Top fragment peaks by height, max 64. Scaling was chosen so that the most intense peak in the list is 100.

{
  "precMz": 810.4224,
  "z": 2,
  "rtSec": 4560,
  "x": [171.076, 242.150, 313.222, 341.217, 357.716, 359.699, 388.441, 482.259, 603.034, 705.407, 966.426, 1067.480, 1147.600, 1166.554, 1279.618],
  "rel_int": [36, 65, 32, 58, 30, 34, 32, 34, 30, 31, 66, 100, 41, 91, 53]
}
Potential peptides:
#1 GIAVIVTGQGEQYER [probable]
PTMs: none; Monoisotopic mass: 1618.8315 Da; Precursor mass error: -0.8 ppm; Backbone bonds with an ion: 5 of 14; From protein: Spastin (Spast, Q9QYY8); Position in protein: 157-171; Measured neutral mass: 1618.830 Da; Residues whose order the peaks leave open: G1-A3, G8-R15
Annotation:
y8+	966.426
y9+	1067.480
y10+	1166.554
y11+	1279.618
b3+	242.150
b4+	341.217
a4+	313.222

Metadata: The sample was taken from Mus musculus. Protease used: trypsin. Tandem mass spectra were obtained on Orbitrap Exploris 480 by means of HCD fragmentation.